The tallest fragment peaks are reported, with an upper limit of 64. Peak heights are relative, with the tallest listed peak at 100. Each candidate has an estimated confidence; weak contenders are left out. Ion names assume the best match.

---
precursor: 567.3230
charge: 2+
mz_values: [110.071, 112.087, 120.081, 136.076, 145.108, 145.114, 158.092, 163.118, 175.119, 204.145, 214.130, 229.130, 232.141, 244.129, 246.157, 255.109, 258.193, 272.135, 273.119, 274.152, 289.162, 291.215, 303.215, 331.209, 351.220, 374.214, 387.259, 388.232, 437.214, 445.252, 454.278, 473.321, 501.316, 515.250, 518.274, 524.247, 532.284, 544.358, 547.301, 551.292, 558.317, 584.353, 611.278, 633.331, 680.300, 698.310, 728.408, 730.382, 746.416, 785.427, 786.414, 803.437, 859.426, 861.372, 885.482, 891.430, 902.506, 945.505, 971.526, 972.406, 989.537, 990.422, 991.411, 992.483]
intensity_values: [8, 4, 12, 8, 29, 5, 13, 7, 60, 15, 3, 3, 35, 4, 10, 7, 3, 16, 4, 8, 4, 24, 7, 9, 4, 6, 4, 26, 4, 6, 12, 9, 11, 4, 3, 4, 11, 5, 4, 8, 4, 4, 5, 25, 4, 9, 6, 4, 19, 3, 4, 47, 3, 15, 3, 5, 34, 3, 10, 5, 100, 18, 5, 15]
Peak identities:
175.119	y1
803.437	y8
232.141	b1
902.506	y9
145.108	whole tag
388.232	b3
633.331	y6
746.416	b7
272.135	y2-NH3
204.145	a1
158.092	y1-NH3
501.316	b4
532.284	y5
473.321	a4
331.209	b2
303.215	a2
445.252	y4
728.408	b7-H2O
112.087	Imm-R-NH3
584.353	b5-H2O
786.414	y8-NH3
244.129	internal SGV
558.317	parent-H2O^2+
289.162	y2
785.427	y8-H2O
885.482	y9-NH3
Rank 1: (itraq4)-SVGLTSGVNR - 0.99
Precursor mass error: -0.7 ppm
Bond coverage: 9 of 9
Protein match: Peroxisomal membrane protein 11A (Pex11a, Q9Z211)
Protein positions: 107-116
Species: Mus musculus
Neutral mass: 1132.631 Da
Order taken from the database: none

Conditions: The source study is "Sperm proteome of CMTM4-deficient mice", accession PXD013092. Species of origin: Mus musculus. Experimental condition: material: sperm; itraq mix: Cmtm4 knockout and wild type. For digestion, trypsin was used. Instrument = Q Exactive.